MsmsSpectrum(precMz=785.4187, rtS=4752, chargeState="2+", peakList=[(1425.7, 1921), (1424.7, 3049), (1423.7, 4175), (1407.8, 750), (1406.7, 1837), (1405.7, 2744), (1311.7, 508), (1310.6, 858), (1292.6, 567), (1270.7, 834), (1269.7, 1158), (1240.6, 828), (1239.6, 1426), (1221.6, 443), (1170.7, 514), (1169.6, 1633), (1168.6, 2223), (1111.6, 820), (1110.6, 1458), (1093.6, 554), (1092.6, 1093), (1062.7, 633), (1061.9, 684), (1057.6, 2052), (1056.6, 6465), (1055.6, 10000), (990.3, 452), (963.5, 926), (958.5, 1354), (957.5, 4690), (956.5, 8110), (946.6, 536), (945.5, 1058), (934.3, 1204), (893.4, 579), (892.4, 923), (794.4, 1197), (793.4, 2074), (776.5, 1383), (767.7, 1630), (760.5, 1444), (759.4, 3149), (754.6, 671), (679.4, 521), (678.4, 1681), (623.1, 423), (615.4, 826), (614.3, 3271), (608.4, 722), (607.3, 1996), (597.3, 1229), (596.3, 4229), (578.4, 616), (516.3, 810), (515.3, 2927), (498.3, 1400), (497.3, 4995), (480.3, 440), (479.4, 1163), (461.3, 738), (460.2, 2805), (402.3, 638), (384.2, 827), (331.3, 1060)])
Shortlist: {"GTAATIVYDAFEAIK": "highly likely, 90%"}
PTMs: none; Calculated monoisotopic mass: 1568.8086 Da; Mass error: +9.1 ppm; Bonds covered: 11 of 14; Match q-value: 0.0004; Residues the ladder does not order: G1-A4
Marked peaks: 331.3 [y3] | 384.2 [b5-H2O] | 402.3 [b5] | 460.2 [y4] | 461.3 [y4 isotope] | 497.3 [b6-H2O] | 498.3 [b6-H2O isotope] | 515.3 [b6] | 516.3 [b6 isotope] | 596.3 [b7-H2O] | 597.3 [b7-H2O isotope] | 607.3 [y5] | 608.4 [y5 isotope] | 614.3 [b7] | 615.4 [b7 isotope] | 678.4 [y6] | 679.4 [y6 isotope] | 759.4 [b8-H2O] | 760.5 [b8-H2O isotope] | 776.5 [precursor-H2O++] | 793.4 [y7] | 794.4 [y7 isotope] | 892.4 [b9] | 893.4 [b9 isotope] | 945.5 [b10-H2O] | 946.6 [b10-H2O isotope] | 956.5 [y8] | 957.5 [y8 isotope] | 963.5 [b10] | 1055.6 [y9] | 1056.6 [y9 isotope] | 1092.6 [b11-H2O] | 1110.6 [b11] | 1111.6 [b11 isotope] | 1168.6 [y10] | 1169.6 [y10 isotope] | 1221.6 [b12-H2O] | 1239.6 [b12] | 1240.6 [b12 isotope] | 1269.7 [y11] | 1270.7 [y11 isotope] | 1292.6 [b13-H2O] | 1310.6 [b13] | 1311.7 [b13 isotope] | 1405.7 [b14-H2O] | 1406.7 [b14-H2O isotope] | 1423.7 [b14] | 1424.7 [b14 isotope]

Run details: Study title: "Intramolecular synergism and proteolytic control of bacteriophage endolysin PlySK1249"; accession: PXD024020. Species listed for the study: Streptococcus agalactiae FSL S3-026 and Streptococcus dysgalactiae subsp. equisimilis SK1249. Cleavage enzyme: trypsin. Fragment masses are of low resolution, good to about 0.5 m/z.